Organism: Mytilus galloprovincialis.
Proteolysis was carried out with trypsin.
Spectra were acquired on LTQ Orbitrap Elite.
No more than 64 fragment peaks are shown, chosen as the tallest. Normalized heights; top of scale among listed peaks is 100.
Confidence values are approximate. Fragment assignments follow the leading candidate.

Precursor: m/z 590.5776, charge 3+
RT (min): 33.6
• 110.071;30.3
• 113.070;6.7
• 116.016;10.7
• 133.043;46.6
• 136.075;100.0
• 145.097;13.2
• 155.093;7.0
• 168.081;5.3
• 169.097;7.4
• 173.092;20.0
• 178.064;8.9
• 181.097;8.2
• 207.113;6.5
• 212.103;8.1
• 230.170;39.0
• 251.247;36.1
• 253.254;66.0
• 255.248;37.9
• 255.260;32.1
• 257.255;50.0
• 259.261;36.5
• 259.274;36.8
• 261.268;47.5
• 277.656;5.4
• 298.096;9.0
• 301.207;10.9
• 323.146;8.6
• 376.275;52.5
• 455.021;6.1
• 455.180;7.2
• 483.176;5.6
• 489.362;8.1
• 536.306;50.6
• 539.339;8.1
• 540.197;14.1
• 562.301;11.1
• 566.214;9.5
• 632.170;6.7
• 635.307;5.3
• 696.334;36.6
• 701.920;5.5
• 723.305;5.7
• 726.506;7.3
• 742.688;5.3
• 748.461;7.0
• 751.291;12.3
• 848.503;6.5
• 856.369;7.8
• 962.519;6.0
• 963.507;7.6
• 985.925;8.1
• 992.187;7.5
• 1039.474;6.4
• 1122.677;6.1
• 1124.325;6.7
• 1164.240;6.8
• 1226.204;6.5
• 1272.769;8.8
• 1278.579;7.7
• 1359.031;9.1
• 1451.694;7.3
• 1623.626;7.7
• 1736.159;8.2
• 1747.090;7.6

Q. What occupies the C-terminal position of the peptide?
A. K (lysine).

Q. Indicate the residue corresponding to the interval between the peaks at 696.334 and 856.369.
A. Subtraction gives 160.035, which matches the residue mass of cysteine (C) with carbamidomethylation (160.031).

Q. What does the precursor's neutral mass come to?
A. Evaluating 3 × (m/z − 1.00728) gives 1768.711 Da.

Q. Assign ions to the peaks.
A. 110.07 [immonium H], 133.04 [immonium C(cam)], 136.08 [immonium Y], 230.17 [cleaved tag], 323.15 [b3], 376.28 [y1], 455.18 [a4], 483.18 [b4], 536.31 [y2], 540.20 [b5], 696.33 [y3], 751.29 [b7], 856.37 [y4]

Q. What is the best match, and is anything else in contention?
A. ANHC[+57.0215]GPNYC[+57.0215]C[+57.0215]C[+57.0215]K[+229.1629]
Posterior probability: 0.99

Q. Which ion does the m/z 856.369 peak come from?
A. m/z: 856.369 | Ion: y4 | Description: the last 4 residues (CCCK), charge 1+